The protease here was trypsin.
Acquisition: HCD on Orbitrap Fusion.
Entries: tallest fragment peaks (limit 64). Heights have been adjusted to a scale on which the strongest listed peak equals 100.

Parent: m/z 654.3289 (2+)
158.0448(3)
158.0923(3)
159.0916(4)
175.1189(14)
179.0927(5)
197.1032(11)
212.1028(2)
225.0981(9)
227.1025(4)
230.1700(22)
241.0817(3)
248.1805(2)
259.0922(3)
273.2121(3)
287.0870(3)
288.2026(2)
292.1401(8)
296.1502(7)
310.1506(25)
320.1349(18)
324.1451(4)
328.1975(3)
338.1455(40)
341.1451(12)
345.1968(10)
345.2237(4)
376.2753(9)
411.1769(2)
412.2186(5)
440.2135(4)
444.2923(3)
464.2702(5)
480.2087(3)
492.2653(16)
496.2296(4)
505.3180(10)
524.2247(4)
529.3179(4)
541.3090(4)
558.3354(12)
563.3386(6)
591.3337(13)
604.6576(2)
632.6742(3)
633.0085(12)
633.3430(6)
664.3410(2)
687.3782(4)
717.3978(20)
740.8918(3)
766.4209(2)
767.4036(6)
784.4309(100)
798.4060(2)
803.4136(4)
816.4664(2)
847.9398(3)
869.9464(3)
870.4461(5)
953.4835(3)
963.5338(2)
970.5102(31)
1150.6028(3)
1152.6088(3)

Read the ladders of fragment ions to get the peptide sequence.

Precursor: m/z 654.3289; charge: 2+; neutral mass: 1306.643 Da.

In the y series, reading runs from the C-terminus and begins at water plus a proton (19.018):
y1 175.1189: +156.1011 = R
y2 288.2026: +113.0837 = L/I
y3 345.2237: +57.0211 = G
y4 444.2923: +99.0686 = V
y5 558.3354: +114.0431 = N
y6 687.3782: +129.0428 = E
y7 784.4309: +97.0527 = P
y8 970.5102: +186.0793 = W
Between the last y ion and the whole peptide (MH+): 337.14 = an unresolved gap

b series, read from the N-terminus, beginning at a proton (1.007):
b 338.1455: +337.1382 = an unresolved gap
b 524.2247: +186.0792 = W

These steps get as far as [337.1382 Da]WPENVGLR, leaving the gaps open. Any L could be I.

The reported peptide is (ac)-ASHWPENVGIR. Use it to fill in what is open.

337.1382 = (ac)-ASH (calculated 337.139)
The peptide's calculated mass is 1306.642 Da.

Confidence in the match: very strong
Peak identities: 784.4309 (y7+); 338.1455 (b3+); 970.5102 (y8+); 310.1506 (a3+); 320.1349 (b3-H2O+); 175.1189 (y1+); 341.1451 (int. PEN); 558.3354 (y5+); 197.1032 (int. SH-CO); 225.0981 (int. SH); 296.1502 (int. HW-CO); 767.4036 (y7-NH3+); 440.2135 (int. PENV); 496.2296 (a4+); 159.0916 (imm(W)); 324.1451 (int. HW); 524.2247 (b4+); 687.3782 (y6+); 227.1025 (int. PE); 541.3090 (y5-NH3+); 345.2237 (y3+); 953.4835 (y8-NH3+); 328.1975 (y3-NH3+); 444.2923 (y4+); 158.0923 (y1-NH3+); 766.4209 (y7-H2O+); 411.1769 (int. SHW); 288.2026 (y2+)